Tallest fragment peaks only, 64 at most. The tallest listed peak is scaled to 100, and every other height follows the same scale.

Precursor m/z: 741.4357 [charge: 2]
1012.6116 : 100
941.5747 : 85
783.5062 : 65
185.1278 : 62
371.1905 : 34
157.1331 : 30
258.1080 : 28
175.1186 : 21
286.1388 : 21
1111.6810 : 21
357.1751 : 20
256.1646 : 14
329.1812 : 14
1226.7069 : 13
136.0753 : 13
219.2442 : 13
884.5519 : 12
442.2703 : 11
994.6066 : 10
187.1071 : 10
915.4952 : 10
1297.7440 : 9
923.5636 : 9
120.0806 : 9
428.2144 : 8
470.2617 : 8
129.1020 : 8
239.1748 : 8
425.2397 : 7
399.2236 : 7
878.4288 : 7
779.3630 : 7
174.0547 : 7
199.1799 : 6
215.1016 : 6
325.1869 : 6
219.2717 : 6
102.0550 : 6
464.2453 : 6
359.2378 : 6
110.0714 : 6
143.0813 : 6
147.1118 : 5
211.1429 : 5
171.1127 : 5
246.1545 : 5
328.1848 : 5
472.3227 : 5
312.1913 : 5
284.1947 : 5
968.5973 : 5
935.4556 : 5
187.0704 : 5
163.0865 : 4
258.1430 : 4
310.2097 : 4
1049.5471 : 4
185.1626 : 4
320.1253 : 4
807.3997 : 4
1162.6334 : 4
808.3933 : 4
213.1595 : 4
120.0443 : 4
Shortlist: {"LAADVAGTPTIILAR": 0.99}
Modified residues: none
Elemental formula: C66H116N18O20
Calculated monoisotopic mass: 1480.8613 Da
Precursor mass error: -3.0 ppm
Intensity explained: 74%
Precursor neutral mass: 1480.857 Da
Ion assignments: 1012.6116 [y10] | 941.5747 [y9] | 783.5062 [y7] | 185.1278 [b2] | 371.1905 [b4] | 157.1331 [a2] | 258.1080 [int AAD] | 175.1186 [y1] | 286.1388 [int ADV] | 1111.6810 [y11] | 357.1751 [int AADV] | 256.1646 [b3] | 329.1812 [int VAGT] | 1226.7069 [y12] | 884.5519 [y8] | 994.6066 [y10-H2O] | 187.1071 [int DV-CO] | 1297.7440 [y13] | 923.5636 [y9-H2O] | 470.2617 [b5] | 215.1016 [int DV] | 359.2378 [y3] | 143.0813 [int AA] | 171.1127 [int VA] | 246.1545 [y2] | 472.3227 [y4] | 312.1913 [int PTI] | 187.0704 [int AD]

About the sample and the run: Protease: trypsin. Fragmentation was carried out by HCD, with Q Exactive HF as the instrument.